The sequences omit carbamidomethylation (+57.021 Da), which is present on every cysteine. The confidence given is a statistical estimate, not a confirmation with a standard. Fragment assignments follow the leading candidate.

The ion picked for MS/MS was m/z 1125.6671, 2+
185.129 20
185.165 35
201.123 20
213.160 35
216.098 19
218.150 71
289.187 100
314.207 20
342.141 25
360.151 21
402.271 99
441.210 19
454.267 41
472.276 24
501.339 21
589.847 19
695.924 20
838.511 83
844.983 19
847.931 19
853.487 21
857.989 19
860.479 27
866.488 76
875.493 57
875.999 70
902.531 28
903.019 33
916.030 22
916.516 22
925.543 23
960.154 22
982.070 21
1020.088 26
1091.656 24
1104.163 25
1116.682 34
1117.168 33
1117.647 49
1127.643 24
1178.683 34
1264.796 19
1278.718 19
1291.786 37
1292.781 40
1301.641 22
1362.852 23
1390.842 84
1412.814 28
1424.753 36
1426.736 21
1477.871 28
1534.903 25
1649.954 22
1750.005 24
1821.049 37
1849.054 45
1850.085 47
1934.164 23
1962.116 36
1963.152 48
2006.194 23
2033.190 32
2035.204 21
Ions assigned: 218.150 = y2 | 289.187 = y3 | 402.271 = y4 | 501.339 = y5 | 860.479 = y9 | 1412.814 = y15 | 213.160 = b2 | 314.207 = b3 | 472.276 = b5 | 838.511 = b8 | 1091.656 = b11 | 1178.683 = b12 | 589.847 = b12(2+) | 1390.842 = b14 | 695.924 = b14(2+) | 1477.871 = b15 | 1534.903 = b16 | 875.493 = b18(2+) | 1849.054 = b19 | 2033.190 = b21 | 201.123 = y2-17 | 454.267 = b5-18 | 866.488 = b18-18(2+) | 916.030 = b19-18(2+) | 916.516 = b19-17(2+) | 185.165 = a2 | 1362.852 = a14 | 1821.049 = a19 | 185.129 = int. LA | 216.098 = int. NT | 360.151 = int. SGNT | 875.999 = b18(2+) M+1
Proposed peptide: VLTGTPLRPGVSIVSGNTVLAAK
Confidence in the match: 99%
Mods: none
Precursor error: +4.0 ppm
Bonds covered: 13 of 22
Species: Homo sapiens

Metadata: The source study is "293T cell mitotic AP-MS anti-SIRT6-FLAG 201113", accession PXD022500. Taxon: Homo sapiens. Proteins were subjected to digestion with trypsin. These are HCD spectra acquired on Q Exactive HF.